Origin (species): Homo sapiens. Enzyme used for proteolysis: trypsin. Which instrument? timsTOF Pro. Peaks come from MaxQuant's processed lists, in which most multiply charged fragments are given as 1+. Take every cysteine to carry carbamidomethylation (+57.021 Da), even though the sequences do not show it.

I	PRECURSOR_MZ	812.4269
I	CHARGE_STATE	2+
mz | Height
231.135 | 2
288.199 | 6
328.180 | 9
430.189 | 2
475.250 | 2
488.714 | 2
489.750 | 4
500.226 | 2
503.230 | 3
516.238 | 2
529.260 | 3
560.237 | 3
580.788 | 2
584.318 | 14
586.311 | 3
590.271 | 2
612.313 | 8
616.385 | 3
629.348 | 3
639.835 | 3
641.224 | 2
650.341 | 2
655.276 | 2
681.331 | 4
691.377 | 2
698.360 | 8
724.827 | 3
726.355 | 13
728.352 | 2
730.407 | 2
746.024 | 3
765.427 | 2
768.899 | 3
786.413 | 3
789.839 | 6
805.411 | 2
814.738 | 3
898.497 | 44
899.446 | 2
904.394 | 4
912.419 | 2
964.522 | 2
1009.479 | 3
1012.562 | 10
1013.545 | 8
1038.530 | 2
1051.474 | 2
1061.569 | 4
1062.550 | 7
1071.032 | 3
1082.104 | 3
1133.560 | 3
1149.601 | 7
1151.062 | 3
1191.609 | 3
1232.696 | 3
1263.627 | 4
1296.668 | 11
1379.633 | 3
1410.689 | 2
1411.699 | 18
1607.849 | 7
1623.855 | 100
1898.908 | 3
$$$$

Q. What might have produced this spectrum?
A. VIDFHNPADVVEIR (confidence 0.99)

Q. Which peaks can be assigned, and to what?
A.
* 288.20 = y2
* 475.25 = b4
* 584.32 = a5
* 612.31 = b5
* 639.84 = y11-H2O(2+)
* 698.36 = a6
* 726.36 = b6
* 730.41 = y6
* 898.50 = y8
* 1009.48 = b9
* 1149.60 = y10
* 1296.67 = y11
* 1411.70 = y12
* 1623.86 = parent